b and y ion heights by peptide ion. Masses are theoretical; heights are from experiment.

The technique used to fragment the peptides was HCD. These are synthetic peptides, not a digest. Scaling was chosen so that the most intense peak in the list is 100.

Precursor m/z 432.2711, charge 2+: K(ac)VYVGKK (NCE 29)
147.11 (35)[y1] 270.18 (35)[b2] 275.21 (8)[y2] 332.23 (32)[y3] 431.30 (16)[y4]
433.24 (22)[b3] 532.31 (2)[b4] 594.36 (100)[y5] 693.43 (28)[y6]

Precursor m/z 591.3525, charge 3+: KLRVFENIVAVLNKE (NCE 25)
148.06 (4)[y1] 276.16 (8)[y2] 386.73 (10)[y7++] 387.24 (6)[b6++] 390.20 (12)[y3]
444.26 (22)[b7++] 500.80 (100)[b8++] 503.28 (20)[y4] 550.33 (59)[b9++] 585.85 (37)[b10++]
602.35 (27)[y5] 635.39 (20)[b11++] 673.39 (71)[y6] 691.93 (8)[b12++] 748.95 (6)[b13++]
772.46 (39)[y7] 773.47 (14)[b6] 813.00 (2)[b14++] 822.48 (4)[y14++] 887.51 (10)[b7]
1000.59 (14)[b8] 1099.66 (2)[b9]

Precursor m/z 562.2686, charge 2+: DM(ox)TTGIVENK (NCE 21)
147.11 (7)[y1] 261.16 (26)[y2] 263.07 (76)[b2] 364.12 (24)[b3] 390.20 (28)[y3]
465.16 (9)[b4] 489.27 (43)[y4] 504.76 (9)[y9++] 522.19 (4)[b5] 602.35 (7)[y5]
635.27 (20)[b6] 659.37 (48)[y6] 734.34 (15)[b7] 760.42 (43)[y7] 861.47 (100)[y8]
863.38 (7)[b8]

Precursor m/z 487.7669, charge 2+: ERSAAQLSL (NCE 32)
132.10 (37)[y1] 219.13 (49)[y2] 258.13 (2)[b5++] 322.16 (10)[b6++] 332.22 (3)[y3]
378.70 (3)[b7++] 422.22 (7)[b8++] 444.22 (6)[b4] 515.26 (29)[b5] 643.32 (100)[b6]
756.40 (39)[b7] 843.43 (14)[b8]

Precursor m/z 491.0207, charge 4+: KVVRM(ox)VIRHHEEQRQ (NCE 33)
147.08 (7)[y1] 303.18 (3)[y2] 413.69 (17)[y6++] 424.92 (1)[b10+++] 431.24 (13)[y3]
467.93 (6)[b11+++] 483.34 (3)[b4] 499.82 (4)[b8++] 510.95 (3)[b12+++] 545.61 (3)[y12+++]
560.27 (13)[y8++] 568.35 (9)[b9++] 578.64 (44)[y13+++] 605.67 (4)[b14+++] 611.66 (100)[y14+++]
616.82 (3)[y9++] 636.88 (6)[b10++] 666.35 (1)[y10++] 689.32 (10)[y5]

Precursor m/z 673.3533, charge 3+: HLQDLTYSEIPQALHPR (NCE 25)
251.15 (7)[b2] 272.17 (13)[y2] 354.69 (2)[b6++] 409.23 (9)[y3] 409.74 (89)[y7++]
436.22 (3)[b7++] 466.28 (8)[y8++] 479.74 (6)[b8++] 494.24 (2)[b4] 522.31 (5)[y4]
544.26 (3)[b9++] 574.31 (2)[y10++] 593.35 (9)[y5] 600.80 (2)[b10++] 607.32 (6)[b5]
708.37 (10)[b6] 721.41 (6)[y6] 748.87 (2)[b13++] 818.46 (100)[y7] 871.43 (9)[b7]
873.94 (5)[b15++] 884.45 (5)[y15++] 931.55 (4)[y8] 941.00 (2)[y16++] 958.46 (4)[b8]
1060.59 (1)[y9] 1087.51 (32)[b9] 1147.62 (2)[y10] 1200.59 (17)[b10]

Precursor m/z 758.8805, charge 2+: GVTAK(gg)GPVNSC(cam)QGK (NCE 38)
147.11 (4)[y1] 157.10 (13)[b2] 204.13 (13)[y2] 258.14 (19)[b3] 329.18 (6)[b4]
332.19 (10)[y3] 445.21 (3)[y8++] 492.22 (18)[y4] 571.32 (6)[b5] 579.26 (26)[y5]
594.79 (4)[y10++] 693.30 (36)[y6] 792.37 (5)[y7] 889.42 (41)[y8] 946.44 (100)[y9]
1188.58 (9)[y10]

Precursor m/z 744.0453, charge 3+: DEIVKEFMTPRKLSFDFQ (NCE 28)
147.08 (100)[y1] 245.08 (52)[b2] 294.14 (26)[y2] 358.16 (35)[b3] 457.23 (9)[b4]
714.37 (4)[b6] 758.88 (9)[y12++] 794.43 (9)[b13++] 823.41 (17)[y13++] 861.44 (9)[b7]
887.45 (39)[y14++] 911.48 (13)[b15++] 936.99 (35)[y15++] 969.00 (39)[b16++] 993.53 (13)[y16++]
1042.53 (30)[b17++] 1093.52 (4)[b9] 1137.61 (9)[y9]

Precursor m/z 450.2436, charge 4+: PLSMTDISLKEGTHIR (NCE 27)
175.12 (10)[y1] 211.14 (22)[b2] 213.13 (4)[y3++] 263.66 (2)[y4++] 288.20 (9)[y2]
292.17 (3)[y5++] 298.18 (9)[b3] 318.52 (2)[y8+++] 347.53 (17)[y9+++] 356.69 (2)[y6++]
385.23 (44)[y10+++] 420.74 (33)[y7++] 423.57 (2)[y11+++] 425.26 (5)[y3] 429.22 (7)[b4]
457.25 (8)[y12+++] 477.28 (21)[y8++] 500.93 (4)[y13+++] 520.80 (100)[y9++] 526.31 (2)[y4]
529.94 (20)[y14+++] 543.80 (1)[b10++] 567.64 (17)[y15+++] 577.34 (24)[y10++] 583.33 (20)[y5]
634.85 (33)[y11++] 645.29 (48)[b6] 685.38 (95)[y12++] 687.35 (2)[b13++] 712.37 (26)[y6]
750.90 (21)[y13++] 758.38 (3)[b7] 794.41 (28)[y14++] 840.47 (11)[y7] 1040.58 (2)[y9]

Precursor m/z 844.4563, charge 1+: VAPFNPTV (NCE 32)
171.11 (11)[b2] 219.13 (22)[y2] 268.17 (10)[b3] 316.19 (100)[y3] 415.23 (6)[b4]
430.23 (58)[y4] 529.28 (22)[b5] 577.30 (2)[y5] 626.33 (3)[b6] 674.35 (71)[y6]
727.38 (4)[b7] 745.39 (9)[y7]

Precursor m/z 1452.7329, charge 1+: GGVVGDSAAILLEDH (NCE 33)
156.08 (86)[y1] 214.12 (25)[b3] 271.10 (69)[y2] 313.19 (18)[b4] 400.15 (49)[y3]
485.24 (18)[b6] 513.23 (83)[y4] 572.27 (18)[b7] 626.31 (100)[y5] 643.30 (26)[b8]
714.34 (81)[b9] 739.40 (48)[y6] 810.44 (32)[y7] 827.43 (32)[b10] 881.47 (19)[y8]
940.51 (19)[b11] 968.50 (26)[y9] 1140.55 (12)[y11]